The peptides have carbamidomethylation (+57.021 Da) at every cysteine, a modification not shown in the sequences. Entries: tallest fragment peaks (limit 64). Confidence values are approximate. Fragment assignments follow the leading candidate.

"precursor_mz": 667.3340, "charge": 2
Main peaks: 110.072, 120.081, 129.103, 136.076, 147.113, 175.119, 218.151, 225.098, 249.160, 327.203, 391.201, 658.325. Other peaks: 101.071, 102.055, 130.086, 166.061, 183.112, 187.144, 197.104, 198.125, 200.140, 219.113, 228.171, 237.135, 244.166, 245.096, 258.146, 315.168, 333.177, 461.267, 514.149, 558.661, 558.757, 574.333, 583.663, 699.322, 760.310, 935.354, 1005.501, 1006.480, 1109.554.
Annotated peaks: 147.11 is y1 +K | 218.15 is y2 +A | 333.18 is y3 +D | 461.27 is y4 +K | 1109.55 is y9 | 225.10 is b2 +HS | 760.31 is b6 | 558.76 is b9^2+ +LKD | 129.10 is y1-H2O | 130.09 is y1-NH3 | 200.14 is y2-H2O | 315.17 is y3-H2O | 197.10 is a2 | 658.33 is precursor-H2O^2+ | 102.06 is E immonium | 110.07 is H immonium | 120.08 is F immonium
Best hit: HSFCEVLKDAK
Posterior probability: 99%
PTMs: only the fixed ones
Chemical formula: C58H92N16O18S
Precursor error: +2.9 ppm
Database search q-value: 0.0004
Source protein: NADH-ubiquinone oxidoreductase 75 kDa subunit, mitochondrial (Ndufs1, Q91VD9)
Position in protein: 460-470
Species: Mus musculus
Precursor neutral mass: 1332.653 Da
Order not fixed by the main ion series: H1-S2, F3-V6

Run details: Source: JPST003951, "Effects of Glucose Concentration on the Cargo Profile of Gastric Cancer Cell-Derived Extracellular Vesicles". The sample material stems from Mus musculus. The sample: strain: GAN-KP gastric cancer cells; material: extracellular vesicles from conditioned medium. Protease: trypsin. Acquisition was done on Q Exactive.